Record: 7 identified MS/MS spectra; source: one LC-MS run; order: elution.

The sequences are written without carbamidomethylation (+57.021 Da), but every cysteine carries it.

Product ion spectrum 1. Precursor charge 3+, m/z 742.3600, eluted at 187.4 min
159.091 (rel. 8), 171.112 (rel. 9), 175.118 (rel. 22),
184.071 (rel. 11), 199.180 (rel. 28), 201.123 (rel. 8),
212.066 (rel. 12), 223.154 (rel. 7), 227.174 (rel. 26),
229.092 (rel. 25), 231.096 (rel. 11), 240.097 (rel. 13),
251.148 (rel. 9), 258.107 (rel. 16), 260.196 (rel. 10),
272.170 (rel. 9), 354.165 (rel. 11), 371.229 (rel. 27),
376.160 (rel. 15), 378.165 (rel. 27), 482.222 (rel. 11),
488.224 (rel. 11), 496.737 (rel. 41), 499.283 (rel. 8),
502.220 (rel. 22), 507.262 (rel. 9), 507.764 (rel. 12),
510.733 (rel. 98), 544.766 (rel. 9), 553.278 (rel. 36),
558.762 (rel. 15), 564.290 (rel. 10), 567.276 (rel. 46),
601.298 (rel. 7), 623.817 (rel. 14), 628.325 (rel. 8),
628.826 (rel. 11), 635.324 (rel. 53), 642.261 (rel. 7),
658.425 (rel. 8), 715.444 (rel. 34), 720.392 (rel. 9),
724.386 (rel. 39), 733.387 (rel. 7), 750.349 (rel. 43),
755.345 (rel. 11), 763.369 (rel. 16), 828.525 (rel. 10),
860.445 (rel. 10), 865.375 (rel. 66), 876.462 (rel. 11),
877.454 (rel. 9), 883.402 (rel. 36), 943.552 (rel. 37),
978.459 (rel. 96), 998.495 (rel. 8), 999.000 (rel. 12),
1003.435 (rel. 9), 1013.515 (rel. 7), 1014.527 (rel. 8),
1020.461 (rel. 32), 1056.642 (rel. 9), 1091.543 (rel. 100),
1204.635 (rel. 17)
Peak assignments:
175.118  y1
564.290  y4
635.324  y5
750.349  y6
865.375  y7
978.459  y8
1091.543  y9
1204.635  y10
860.445  y14++
998.495  y16++
229.092  b2
376.160  b3
642.261  b5
755.345  b6
883.402  b7
1020.461  b8
510.733  b8++
567.276  b9++
623.817  b10++
212.066  b2-NH3
1003.435  b8-NH3
502.220  b8-NH3++
558.762  b9-NH3++
199.180  internal-II-CO
223.154  internal-HI-CO
227.174  internal-II
251.148  internal-HI
999.000  y16++ 13C
First choice: NNFEHIQHIIIDDAQNFR at M+1, probable, 90%
Explained intensity: 62% | Protein's organism: Homo sapiens

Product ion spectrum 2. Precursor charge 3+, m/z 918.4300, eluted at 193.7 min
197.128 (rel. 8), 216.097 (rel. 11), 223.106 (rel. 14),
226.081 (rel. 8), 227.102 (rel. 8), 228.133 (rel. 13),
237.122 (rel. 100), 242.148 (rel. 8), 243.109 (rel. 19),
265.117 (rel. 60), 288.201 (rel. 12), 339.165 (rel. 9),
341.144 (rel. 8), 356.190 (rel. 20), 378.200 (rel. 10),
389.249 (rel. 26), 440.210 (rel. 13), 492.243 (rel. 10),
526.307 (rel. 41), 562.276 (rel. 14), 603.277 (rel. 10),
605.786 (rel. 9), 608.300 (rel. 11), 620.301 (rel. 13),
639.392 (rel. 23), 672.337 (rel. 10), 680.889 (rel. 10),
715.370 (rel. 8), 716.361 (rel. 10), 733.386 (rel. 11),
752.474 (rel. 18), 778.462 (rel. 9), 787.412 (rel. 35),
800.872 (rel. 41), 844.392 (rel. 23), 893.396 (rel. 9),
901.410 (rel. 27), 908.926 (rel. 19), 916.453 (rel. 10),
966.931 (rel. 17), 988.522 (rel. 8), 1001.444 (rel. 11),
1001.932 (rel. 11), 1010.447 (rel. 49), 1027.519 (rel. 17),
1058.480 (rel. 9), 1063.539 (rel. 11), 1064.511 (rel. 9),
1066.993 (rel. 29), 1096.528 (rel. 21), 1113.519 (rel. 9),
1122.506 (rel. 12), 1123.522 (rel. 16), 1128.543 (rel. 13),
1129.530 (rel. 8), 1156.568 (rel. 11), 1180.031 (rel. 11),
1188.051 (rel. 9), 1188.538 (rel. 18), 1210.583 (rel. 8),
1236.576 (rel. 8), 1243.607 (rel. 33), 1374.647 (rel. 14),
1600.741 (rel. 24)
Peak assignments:
288.201  y2
389.249  y3
526.307  y4
639.392  y5
752.474  y6
1156.568  y9
1243.607  y10
1374.647  y11
1600.741  y13
800.872  y13++
844.392  y14++
901.410  y15++
966.931  y16++
1010.447  y17++
1066.993  y18++
265.117  b2
378.200  b3
492.243  b4
620.301  b5
733.386  b6
1001.444  y17-H2O++
1001.932  y17-NH3++
1058.480  y18-NH3++
1122.506  y19-NH3++
603.277  b5-NH3
715.370  b6-H2O
716.361  b6-NH3
237.122  a2
227.102  internal-PE
228.133  internal-IN
242.148  internal-QL
243.109  internal-NQ
356.190  internal-INQ
First choice: TYINQLSMNSPEMSECDILHTLR at M+1, probable, 90%
Explained intensity: 66% | Protein's organism: Homo sapiens

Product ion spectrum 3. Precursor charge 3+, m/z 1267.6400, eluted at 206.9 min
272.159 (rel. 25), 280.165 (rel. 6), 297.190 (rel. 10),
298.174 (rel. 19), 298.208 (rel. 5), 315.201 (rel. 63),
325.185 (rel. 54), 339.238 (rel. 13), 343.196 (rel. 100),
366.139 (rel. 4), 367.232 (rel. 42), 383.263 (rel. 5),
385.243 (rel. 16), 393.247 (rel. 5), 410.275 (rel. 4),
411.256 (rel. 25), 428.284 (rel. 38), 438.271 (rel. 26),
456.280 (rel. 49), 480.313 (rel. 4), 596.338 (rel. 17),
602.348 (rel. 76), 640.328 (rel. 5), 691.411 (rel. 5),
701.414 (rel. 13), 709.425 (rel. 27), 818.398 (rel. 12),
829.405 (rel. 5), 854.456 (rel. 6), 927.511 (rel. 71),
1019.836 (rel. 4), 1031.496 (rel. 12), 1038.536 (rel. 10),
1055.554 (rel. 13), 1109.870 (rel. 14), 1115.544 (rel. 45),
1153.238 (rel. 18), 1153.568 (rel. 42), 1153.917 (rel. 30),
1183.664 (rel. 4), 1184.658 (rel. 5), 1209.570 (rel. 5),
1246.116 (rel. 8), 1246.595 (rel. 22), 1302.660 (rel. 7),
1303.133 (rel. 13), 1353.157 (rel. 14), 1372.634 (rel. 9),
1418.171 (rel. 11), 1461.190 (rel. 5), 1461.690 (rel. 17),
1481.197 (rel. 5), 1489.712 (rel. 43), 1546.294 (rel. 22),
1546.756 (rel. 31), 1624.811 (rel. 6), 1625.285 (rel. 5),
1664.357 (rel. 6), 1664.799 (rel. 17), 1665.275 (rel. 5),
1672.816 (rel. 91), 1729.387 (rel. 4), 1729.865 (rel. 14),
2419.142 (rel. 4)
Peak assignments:
602.348  y6
701.414  y7
927.511  y9
1055.554  y10
1183.664  y11
829.405  y15++
1031.496  y18++
1353.157  y24++
1461.190  y26++
1489.712  y27++
1672.816  y31++
343.196  b4
456.280  b5
709.425  b8
1038.536  y10-NH3
1481.197  y27-NH3++
325.185  b4-H2O
438.271  b5-H2O
691.411  b8-H2O
315.201  a4
428.284  a5
272.159  internal-SAI
367.232  internal-LPGV
385.243  internal-SAIL
1184.658  y11 13C
1461.690  y26++ 13C
First choice: ASAILPGVLGSETLSNEVFQESEEEKQPEVPSSLAK at M+1, probable, 90%
Explained intensity: 63% | Protein's organism: Homo sapiens

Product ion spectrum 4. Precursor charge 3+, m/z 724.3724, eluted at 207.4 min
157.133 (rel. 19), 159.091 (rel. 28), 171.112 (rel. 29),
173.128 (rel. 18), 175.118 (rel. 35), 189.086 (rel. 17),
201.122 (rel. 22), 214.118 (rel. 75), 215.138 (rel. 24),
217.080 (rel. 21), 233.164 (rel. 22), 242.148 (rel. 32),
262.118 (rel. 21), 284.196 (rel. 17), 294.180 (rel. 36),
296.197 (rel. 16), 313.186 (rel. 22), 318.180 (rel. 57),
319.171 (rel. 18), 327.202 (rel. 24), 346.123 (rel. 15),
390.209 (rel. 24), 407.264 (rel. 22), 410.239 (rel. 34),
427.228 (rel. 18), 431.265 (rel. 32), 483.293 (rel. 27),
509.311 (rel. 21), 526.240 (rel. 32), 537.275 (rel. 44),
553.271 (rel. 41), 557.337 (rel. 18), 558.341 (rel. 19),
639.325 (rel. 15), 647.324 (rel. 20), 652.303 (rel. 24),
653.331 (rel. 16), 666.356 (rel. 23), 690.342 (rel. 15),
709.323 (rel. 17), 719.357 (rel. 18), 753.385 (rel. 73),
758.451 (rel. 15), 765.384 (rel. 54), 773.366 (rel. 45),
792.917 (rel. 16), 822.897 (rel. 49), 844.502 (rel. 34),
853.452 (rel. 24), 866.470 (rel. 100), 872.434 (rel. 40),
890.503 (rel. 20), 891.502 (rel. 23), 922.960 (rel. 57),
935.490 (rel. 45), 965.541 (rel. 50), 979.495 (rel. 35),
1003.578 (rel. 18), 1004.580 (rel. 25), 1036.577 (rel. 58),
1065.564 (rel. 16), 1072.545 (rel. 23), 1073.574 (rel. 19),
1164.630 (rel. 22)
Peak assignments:
175.118  y1
537.275  y4
652.303  y5
765.384  y6
935.490  y8
1072.545  y9
709.323  y12++
773.366  y13++
822.897  y14++
872.434  y15++
922.960  y16++
979.495  y17++
653.331  y17+++
214.118  b2
327.202  b3
647.324  b12++
410.239  b4-H2O
509.311  b5-H2O
284.196  internal-GIL
First choice: [Carbamyl]-AVLTVVKDDDHGILDQFSR, secure, 99%
Explained intensity: 35% | Protein's organism: Homo sapiens

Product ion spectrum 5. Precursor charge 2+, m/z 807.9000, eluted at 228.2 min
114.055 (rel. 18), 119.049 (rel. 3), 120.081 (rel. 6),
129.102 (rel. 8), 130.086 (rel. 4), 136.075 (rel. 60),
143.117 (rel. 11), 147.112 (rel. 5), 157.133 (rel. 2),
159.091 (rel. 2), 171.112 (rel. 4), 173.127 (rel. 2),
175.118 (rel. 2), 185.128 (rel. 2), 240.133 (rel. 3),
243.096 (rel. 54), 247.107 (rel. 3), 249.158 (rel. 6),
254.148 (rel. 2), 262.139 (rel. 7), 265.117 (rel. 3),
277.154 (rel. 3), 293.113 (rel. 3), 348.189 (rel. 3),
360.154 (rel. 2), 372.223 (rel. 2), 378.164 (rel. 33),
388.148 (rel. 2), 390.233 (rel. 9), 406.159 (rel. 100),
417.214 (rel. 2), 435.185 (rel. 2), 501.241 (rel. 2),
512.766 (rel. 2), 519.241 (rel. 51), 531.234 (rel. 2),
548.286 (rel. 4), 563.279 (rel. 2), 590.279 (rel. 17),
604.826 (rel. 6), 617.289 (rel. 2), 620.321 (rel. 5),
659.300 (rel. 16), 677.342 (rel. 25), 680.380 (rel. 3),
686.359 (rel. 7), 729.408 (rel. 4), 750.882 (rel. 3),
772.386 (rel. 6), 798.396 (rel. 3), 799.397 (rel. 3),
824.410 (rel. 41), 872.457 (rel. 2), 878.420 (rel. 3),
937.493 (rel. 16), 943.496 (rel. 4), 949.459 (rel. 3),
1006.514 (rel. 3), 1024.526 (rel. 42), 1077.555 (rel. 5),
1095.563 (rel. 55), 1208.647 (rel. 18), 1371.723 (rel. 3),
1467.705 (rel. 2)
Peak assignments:
147.112  y1
262.139  y2
390.233  y3
620.321  y5
677.342  y6
824.410  y7
937.493  y8
1024.526  y9
512.766  y9++
1095.563  y10
548.286  y10++
1208.647  y11
604.826  y11++
686.359  y12++
750.882  y13++
129.102  y1-H2O
130.086  y1-NH3
372.223  y3-H2O
1006.514  y9-H2O
1077.555  y10-H2O
157.133  internal-LA-CO
185.128  internal-LA
249.158  internal-YL-CO
265.117  internal-EY-CO
277.154  internal-YL
293.113  internal-EY
348.189  internal-YLA
435.185  internal-FGTE
120.081  imm(F)
136.075  imm(Y)
First choice: [Carbamyl]-AEYLASIFGTEKDK, secure, 99%
Explained intensity: 49%

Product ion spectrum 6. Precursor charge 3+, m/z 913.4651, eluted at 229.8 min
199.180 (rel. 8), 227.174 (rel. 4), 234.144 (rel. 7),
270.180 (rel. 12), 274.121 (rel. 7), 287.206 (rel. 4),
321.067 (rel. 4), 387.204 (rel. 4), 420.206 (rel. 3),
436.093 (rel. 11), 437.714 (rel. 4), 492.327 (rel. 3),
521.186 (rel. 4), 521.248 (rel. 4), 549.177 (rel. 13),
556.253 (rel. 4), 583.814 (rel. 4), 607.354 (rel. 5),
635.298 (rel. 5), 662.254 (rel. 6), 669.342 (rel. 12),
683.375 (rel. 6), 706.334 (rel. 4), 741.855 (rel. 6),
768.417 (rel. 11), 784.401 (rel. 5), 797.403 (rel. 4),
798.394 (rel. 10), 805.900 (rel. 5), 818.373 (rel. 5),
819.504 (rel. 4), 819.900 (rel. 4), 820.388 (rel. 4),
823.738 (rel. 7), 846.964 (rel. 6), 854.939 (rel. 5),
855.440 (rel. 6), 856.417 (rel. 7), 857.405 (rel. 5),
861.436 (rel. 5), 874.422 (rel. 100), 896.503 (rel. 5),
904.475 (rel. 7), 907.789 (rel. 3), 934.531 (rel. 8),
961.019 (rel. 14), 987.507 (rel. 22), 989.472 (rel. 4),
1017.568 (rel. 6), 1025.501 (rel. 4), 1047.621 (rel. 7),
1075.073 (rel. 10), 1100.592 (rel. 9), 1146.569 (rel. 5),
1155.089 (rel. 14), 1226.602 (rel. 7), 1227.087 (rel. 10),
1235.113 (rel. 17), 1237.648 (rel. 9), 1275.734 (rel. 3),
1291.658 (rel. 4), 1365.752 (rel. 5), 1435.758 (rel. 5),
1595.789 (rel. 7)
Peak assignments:
234.144  y2
420.206  y4
635.298  y6
706.334  y7
874.422  y9
437.714  y9++
987.507  y10
1100.592  y11
1237.648  y12
1365.752  y13
683.375  y13++
846.964  y16++
904.475  y17++
961.019  y18++
1017.568  y19++
1075.073  y20++
1155.089  y21++
1235.113  y22++
823.738  y22+++
861.436  y23+++
270.180  b2
819.900  b13++
856.417  y9-H2O
1146.569  y21-NH3++
907.789  parent-NH3+++
199.180  internal-IL-CO
227.174  internal-IL
274.121  internal-IC
321.067  internal-CC
436.093  internal-CCD
492.327  internal-KHLI
549.177  internal-ICCD
First choice: [Carbamyl]-LICCDILDVLDKHLIPAANTGESK, secure, 99%
Explained intensity: 66% | Protein's organism: Homo sapiens

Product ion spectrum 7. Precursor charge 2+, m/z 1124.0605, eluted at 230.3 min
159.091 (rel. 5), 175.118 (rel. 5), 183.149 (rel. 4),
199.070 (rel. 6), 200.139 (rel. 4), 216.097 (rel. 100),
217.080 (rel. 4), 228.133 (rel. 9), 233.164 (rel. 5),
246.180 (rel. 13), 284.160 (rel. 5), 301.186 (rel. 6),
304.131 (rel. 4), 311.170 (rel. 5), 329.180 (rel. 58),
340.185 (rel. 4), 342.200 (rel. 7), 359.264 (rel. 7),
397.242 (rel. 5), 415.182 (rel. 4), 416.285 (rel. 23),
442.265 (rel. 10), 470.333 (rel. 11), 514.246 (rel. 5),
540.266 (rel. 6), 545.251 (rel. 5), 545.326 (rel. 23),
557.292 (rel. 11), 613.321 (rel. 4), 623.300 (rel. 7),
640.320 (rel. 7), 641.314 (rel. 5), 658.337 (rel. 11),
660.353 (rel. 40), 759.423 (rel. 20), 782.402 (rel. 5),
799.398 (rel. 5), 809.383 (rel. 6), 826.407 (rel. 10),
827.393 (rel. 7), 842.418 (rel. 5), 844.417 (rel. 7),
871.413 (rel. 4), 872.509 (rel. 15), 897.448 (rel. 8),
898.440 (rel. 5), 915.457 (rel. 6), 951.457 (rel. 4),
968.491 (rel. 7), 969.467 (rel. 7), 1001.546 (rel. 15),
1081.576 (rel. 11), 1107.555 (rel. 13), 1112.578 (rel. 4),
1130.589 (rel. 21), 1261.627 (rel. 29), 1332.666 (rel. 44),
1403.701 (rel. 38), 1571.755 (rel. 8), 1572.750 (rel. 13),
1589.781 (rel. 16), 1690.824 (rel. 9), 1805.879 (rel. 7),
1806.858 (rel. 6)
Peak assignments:
246.180  y2
359.264  y3
416.285  y4
545.326  y5
660.353  y6
759.423  y7
872.509  y8
1001.546  y9
1130.589  y10
1261.627  y11
1332.666  y12
1403.701  y13
1589.781  y14
1690.824  y15
216.097  b2
329.180  b3
442.265  b4
557.292  b5
658.337  b6
844.417  b7
915.457  b8
1112.578  y10-H2O
1572.750  y14-NH3
951.457  y17-NH3++
199.070  b2-NH3
311.170  b3-H2O
540.266  b5-NH3
641.314  b6-NH3
826.407  b7-H2O
827.393  b7-NH3
897.448  b8-H2O
969.467  b9-NH3
301.186  a3
200.139  internal-NI-CO
217.080  internal-DT
228.133  internal-NI
342.200  internal-ILD
415.182  internal-DEGL
159.091  imm(W)
First choice: TNILDTWAAMEELVDEGLVK, secure, 99%
Explained intensity: 80% | Protein's organism: Homo sapiens

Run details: organism=Homo sapiens. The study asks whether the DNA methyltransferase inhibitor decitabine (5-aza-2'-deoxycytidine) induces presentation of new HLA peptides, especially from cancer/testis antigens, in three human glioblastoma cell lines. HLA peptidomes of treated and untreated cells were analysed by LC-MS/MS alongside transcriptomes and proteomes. Recorded for this sample: material: glioblastoma cell line cells. Precursors were fragmented using HCD.